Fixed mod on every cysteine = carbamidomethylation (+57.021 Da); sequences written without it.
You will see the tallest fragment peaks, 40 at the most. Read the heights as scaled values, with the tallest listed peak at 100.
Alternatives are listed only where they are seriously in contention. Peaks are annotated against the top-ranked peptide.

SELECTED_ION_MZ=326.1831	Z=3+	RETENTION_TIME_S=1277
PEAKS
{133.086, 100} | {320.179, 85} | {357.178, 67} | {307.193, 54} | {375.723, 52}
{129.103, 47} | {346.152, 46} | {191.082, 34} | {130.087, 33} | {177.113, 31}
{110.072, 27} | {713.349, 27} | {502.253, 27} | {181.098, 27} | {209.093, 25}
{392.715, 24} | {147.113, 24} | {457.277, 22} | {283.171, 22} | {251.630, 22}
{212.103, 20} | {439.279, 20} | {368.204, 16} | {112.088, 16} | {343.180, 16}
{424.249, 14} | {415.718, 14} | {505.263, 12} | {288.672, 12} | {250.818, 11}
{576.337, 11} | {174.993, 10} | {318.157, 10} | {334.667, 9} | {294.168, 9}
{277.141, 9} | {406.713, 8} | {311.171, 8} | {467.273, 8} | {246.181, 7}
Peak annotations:
147.113  y1
246.181  y2
457.277  y4
307.193  y5^2+
375.723  y6^2+
250.818  y6^3+
424.249  y7^2+
283.171  y7^3+
415.718  b7^2+
129.103  y1-H2O
130.087  y1-NH3
209.093  b2-H2O
346.152  b3-H2O
502.253  b4-H2O
251.630  b4-H2O^2+
713.349  b6-H2O
357.178  b6-H2O^2+
406.713  b7-H2O^2+
320.179  precursor-H2O^3+
212.103  int(PN)
294.168  int(HR)
311.171  int(PNV)
368.204  int(RPN)
467.273  int(RPNV)
505.263  int(HRPN)
110.072  imm. H
112.088  imm. R-NH3
Putative peptide: EPHRPNVK (almost certain)
Modifications: none
Formula: C42H69N15O12
Monoisotopic mass: 975.5250 Da
Error: +2.5 ppm
Neutral mass: 975.527 Da

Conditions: The biological material was derived from Homo sapiens. Proteins were digested with trypsin. Precursor fragmentation: HCD.